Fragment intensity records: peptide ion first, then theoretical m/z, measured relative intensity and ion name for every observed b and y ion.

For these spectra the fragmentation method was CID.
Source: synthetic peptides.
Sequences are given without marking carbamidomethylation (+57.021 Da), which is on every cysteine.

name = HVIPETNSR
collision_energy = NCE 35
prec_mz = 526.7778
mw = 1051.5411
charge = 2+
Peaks
237.135[370] "b2"
350.219[270] "b3"
352.172[20] "y6^2"
477.242[50] "y4"
576.314[20] "b5"
703.337[999] "y6"
816.421[939] "y7"
915.489[110] "y8"

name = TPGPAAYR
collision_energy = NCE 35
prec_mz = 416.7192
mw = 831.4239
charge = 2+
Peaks
175.119[20] "y1"
199.108[180] "b2"
256.129[70] "b3"
289.158[180] "y5^2"
317.669[450] "y6^2"
338.182[70] "y2"
366.195[999] "y7^2"
409.219[120] "y3"
480.257[240] "y4"
577.309[250] "y5"
634.331[599] "y6"
731.383[30] "y7"

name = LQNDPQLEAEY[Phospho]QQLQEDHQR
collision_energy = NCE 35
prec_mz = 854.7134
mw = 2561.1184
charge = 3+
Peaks
242.150[10] "b2"
440.236[20] "y3"
471.220[90] "b4"
555.263[20] "y4"
684.306[20] "y5"
696.331[10] "b6"
712.801[30] "y10^2"
777.323[10] "y11^2"
809.415[20] "b7"
812.365[100] "y6"
877.362[50] "y13^2"
925.449[20] "y7"
933.905[90] "y14^2"
938.458[30] "b8"
997.934[90] "y15^2"
1046.460[939] "y16^2"
1103.974[200] "y17^2"
1130.481[10] "b18^2"
1160.995[999] "y18^2"

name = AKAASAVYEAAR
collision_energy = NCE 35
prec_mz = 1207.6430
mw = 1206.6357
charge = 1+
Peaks
429.246[60] "b5"
446.236[60] "y4"
500.283[150] "b6"
599.351[360] "b7"
609.299[160] "y5"
708.367[160] "y6"
762.414[420] "b8"
779.405[170] "y7"
866.437[220] "y8"
891.457[519] "b9"
937.474[290] "y9"
962.494[729] "b10"
1008.511[320] "y10"
1033.531[999] "b11"
1136.606[140] "y11"

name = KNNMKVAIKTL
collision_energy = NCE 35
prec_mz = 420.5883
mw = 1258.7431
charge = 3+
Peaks
132.102[46] "y1"
233.150[154] "y2"
243.145[15] "b2"
273.186[31] "y5^2"
308.665[31] "b5^2"
322.721[369] "y6^2"
357.188[31] "b3"
358.200[215] "b6^2"
361.245[108] "y3"
386.768[46] "y7^2"
393.718[77] "b7^2"
450.260[61] "b8^2"
452.288[15] "y8^2"
474.329[307] "y4"
488.229[108] "b4"
509.310[77] "y9^2"
514.308[999] "b9^2"
545.366[630] "y5"
564.832[323] "b10^2"
566.331[553] "y10^2"
616.324[338] "b5"
644.434[261] "y6"
772.529[31] "y7"
899.513[108] "b8"

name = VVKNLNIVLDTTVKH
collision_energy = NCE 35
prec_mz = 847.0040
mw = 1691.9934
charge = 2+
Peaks
284.172[60] "y2"
327.239[30] "b3"
383.240[20] "y3"
440.784[20] "b8^2"
441.282[90] "b4"
484.288[40] "y4"
554.366[140] "b5"
585.336[330] "y5"
626.867[20] "y11^2"
655.888[30] "b12^2"
668.409[100] "b6"
683.888[110] "y12^2"
700.362[230] "y6"
705.422[20] "b13^2"
747.936[999] "y13^2"
769.469[70] "b14^2"
781.493[310] "b7"
797.470[130] "y14^2"
813.446[380] "y7"
880.561[190] "b8"
912.515[579] "y8"
993.646[190] "b9"
1025.599[190] "y9"
1108.672[420] "b10"
1139.642[400] "y10"
1209.720[70] "b11"
1252.726[210] "y11"
1310.768[70] "b12"
1366.769[390] "y12"
1409.836[330] "b13"
1494.864[50] "y13"
1537.931[420] "b14"